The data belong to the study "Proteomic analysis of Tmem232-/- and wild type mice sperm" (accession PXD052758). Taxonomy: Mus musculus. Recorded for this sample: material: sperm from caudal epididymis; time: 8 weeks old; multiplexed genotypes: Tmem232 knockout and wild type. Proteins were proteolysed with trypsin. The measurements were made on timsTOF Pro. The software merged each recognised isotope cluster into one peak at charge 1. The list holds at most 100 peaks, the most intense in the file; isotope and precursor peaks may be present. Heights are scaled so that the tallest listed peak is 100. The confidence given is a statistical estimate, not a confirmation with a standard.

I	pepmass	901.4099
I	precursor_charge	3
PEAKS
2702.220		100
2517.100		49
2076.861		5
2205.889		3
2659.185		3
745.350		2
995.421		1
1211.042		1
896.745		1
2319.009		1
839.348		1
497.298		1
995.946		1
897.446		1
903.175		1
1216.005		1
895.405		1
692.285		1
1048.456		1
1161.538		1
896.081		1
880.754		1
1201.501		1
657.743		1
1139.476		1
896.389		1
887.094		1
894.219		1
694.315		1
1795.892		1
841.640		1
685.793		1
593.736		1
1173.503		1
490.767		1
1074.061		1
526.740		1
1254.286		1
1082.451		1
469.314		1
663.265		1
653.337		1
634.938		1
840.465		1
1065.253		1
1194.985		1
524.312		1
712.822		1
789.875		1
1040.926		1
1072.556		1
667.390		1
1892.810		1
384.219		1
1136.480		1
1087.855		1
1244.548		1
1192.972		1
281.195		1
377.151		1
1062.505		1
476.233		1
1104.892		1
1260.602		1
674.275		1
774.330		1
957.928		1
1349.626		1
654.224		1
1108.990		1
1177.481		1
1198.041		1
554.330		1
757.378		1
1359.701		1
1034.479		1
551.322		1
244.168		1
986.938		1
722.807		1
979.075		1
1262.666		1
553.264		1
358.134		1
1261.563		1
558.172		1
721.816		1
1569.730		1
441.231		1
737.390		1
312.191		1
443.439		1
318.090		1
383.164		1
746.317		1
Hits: {"GKPTLESSSDAMTVVLSTDYANSYK with a calcium ion in place of two protons (+37.947 Da); the site is not settled": "uncertain"}
Measured neutral mass: 2701.208 Da
Explained peaks:
internal PTL: 312.191
b4: 384.219
internal PTLE: 441.231
a5: 469.314
b5: 497.298
b13-H2O(2+): 663.265
b14(2+): 721.816
y6: 745.350
prec-H2O(3+): 895.405
y18(2+): 995.421
y9: 1048.456
y10: 1161.538
y22-H2O(2+): 1201.501
y11: 1260.602
y19: 2076.861
y20: 2205.889
y21: 2319.009
y23: 2517.100
prec: 2702.220